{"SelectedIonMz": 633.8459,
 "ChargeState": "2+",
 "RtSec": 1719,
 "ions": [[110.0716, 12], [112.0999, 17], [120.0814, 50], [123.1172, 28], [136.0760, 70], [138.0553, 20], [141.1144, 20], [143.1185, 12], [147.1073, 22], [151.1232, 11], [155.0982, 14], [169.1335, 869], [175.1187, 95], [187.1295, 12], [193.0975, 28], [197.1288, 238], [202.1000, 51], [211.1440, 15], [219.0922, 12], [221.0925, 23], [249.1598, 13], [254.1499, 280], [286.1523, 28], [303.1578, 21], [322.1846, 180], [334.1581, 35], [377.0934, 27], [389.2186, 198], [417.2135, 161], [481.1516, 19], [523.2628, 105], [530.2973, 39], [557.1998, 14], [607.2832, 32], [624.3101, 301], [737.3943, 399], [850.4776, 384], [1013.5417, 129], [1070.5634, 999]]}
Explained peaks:
y9: 1070.56
a2: 169.13
y6: 737.39
y7: 850.48
y5: 624.31
b3: 254.15
b2: 197.13
a4: 389.22
b4: 417.21
y8: 1013.54
y4: 523.26
y1: 175.12
imm(Y): 136.08
b5: 530.30
y5-NH3: 607.28
internal GY-CO: 193.10
y2-NH3: 286.15
internal GY: 221.09
Leading candidate: (+26)-AVGYLITGYQR, 85%
Calculated mass: 1265.6768 Da; Matched intensity: 88%; Cleavages seen: 7 of 10; Source protein: Pregnancy zone protein (PZP, P20742); Protein's organism: Homo sapiens

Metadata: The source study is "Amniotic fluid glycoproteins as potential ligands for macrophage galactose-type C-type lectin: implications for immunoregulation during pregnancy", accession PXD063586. Sampled organism(s): Homo sapiens. Recorded for this sample: material: amniotic fluid. The digestion used trypsin. Spectra were acquired on Orbitrap Exploris 480.